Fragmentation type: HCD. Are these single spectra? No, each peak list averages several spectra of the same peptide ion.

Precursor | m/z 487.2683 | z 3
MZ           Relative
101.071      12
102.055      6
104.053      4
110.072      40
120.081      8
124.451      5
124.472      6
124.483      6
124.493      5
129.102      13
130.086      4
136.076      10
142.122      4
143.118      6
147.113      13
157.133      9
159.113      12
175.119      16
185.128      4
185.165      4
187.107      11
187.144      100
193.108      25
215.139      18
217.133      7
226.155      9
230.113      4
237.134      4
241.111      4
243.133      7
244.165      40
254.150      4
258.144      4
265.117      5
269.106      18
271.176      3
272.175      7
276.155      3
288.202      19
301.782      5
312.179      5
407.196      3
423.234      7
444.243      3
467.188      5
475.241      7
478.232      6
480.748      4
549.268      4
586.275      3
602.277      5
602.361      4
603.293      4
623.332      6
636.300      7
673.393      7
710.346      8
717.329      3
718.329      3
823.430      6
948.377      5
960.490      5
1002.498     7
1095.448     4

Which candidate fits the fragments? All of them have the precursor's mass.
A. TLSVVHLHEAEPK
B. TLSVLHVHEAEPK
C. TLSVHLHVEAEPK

It's A: TLSVVHLHEAEPK. Count of matched b and y ions: 10 for A, 7 for B and 6 for C.

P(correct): 99%
Matched peaks: imm E (102.055); imm H (110.072); y1-H2O (129.102); y1-NH3 (130.086); y1 (147.113); y3^2 (187.107); a2 (187.144); b2 (215.139); y2-H2O (226.155); internal VH (237.134); y2 (244.165); internal SVVH (423.234); y4 (444.243); internal HEAE (467.188); y8^2 (480.748); y11^2 (623.332); y6 (710.346); y7 (823.430); y8 (960.490)